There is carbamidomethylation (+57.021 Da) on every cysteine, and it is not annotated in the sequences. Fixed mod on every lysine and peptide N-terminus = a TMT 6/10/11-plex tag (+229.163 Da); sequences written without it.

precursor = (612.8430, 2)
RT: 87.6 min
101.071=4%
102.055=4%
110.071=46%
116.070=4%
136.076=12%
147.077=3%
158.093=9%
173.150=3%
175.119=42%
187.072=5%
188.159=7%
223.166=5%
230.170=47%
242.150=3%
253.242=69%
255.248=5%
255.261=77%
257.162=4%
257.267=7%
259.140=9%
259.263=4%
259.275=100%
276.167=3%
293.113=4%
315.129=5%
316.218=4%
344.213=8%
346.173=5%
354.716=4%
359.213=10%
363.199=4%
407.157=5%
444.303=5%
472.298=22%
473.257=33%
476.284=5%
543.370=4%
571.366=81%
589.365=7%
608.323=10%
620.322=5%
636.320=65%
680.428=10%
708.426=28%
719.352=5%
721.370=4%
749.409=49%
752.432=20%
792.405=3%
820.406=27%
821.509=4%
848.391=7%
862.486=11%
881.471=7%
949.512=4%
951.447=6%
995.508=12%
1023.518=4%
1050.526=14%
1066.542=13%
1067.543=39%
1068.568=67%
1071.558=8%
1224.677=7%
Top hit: NEYILSTR 99%
Elemental formula: C51[13C]4H90N13[15N]O17
Matched intensity: 33%
Bond coverage: 7 of 7
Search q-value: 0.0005
Protein: Creatine kinase (MGAL_10B074657, A0A8B6CKS3)
Protein positions: 110-117
Taxon: Mytilus galloprovincialis
Precursor neutral mass: 1223.671 Da
Fragment annotation:
m/z 102.055: imm. E
m/z 136.076: imm. Y
m/z 158.093: y1-NH3
m/z 175.119: y1
m/z 230.170: whole tag
m/z 259.140: y2-NH3
m/z 276.167: y2
m/z 316.218: a1
m/z 344.213: b1
m/z 346.173: y3-NH3
m/z 363.199: y3
m/z 473.257: b2
m/z 476.284: y4
m/z 589.365: y5
m/z 608.323: a3
m/z 636.320: b3
m/z 749.409: b4
m/z 752.432: y6
m/z 862.486: b5
m/z 881.471: y7
m/z 949.512: b6
m/z 1224.677: p
Further peaks fit a co-eluting peptide: FENEAMVR (2+, m/z 612.82): b3 620.322, y6 719.352, b5 820.406, y7 848.391, b6 951.447

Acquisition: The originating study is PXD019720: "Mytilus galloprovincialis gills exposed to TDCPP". Source organism: Mytilus galloprovincialis. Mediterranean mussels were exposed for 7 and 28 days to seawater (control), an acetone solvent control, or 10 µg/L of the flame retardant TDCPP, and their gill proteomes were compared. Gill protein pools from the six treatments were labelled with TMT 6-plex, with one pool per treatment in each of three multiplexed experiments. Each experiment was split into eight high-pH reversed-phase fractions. Sample details: run type: fraction series; material: gills; mixed conditions: control, solvent control (acetone) and TDCPP 10 µg/L at 7 and 28 days; extract: high pH reversed-phase peptide fraction; fraction: fraction 3. For digestion, trypsin was used. Spectra were acquired on LTQ Orbitrap Elite.